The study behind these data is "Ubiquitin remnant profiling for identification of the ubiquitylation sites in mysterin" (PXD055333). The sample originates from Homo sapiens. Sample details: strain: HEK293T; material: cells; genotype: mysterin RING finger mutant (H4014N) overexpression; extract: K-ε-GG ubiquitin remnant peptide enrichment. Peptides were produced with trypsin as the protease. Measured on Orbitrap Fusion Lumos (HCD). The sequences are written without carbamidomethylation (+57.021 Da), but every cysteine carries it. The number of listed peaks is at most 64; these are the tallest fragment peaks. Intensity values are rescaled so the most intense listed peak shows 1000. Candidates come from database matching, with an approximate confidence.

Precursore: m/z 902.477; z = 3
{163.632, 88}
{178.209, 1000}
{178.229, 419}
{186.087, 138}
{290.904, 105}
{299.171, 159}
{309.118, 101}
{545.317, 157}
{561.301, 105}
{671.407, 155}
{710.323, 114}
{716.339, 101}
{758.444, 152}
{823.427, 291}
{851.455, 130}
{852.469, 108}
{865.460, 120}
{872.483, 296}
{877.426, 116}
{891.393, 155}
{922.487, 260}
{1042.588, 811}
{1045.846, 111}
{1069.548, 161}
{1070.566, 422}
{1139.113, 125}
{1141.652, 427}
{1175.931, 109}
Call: GTTEEMK[+114.0429]YVLGQLVGLNSPNSILK
Certainty: 90%
Elemental formula: C118H197N31O39S
Calculated monoisotopic mass: 2704.4106 Da
Bond coverage: 6 of 23
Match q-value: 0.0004
Source protein: Dual specificity protein kinase TTK (TTK, P33981)
Organism: Homo sapiens
Observed mass: 2704.409 Da
Residues whose order the peaks leave open: G1-K7, Y8-L13, G15-L16, P19-K24
Ion assignments: 1042.588 y10, 1141.652 y11, 872.483 y8, 823.427 b14-H2O^2, 299.171 int. LGQ, 671.407 y6, 891.393 b7, 758.444 y7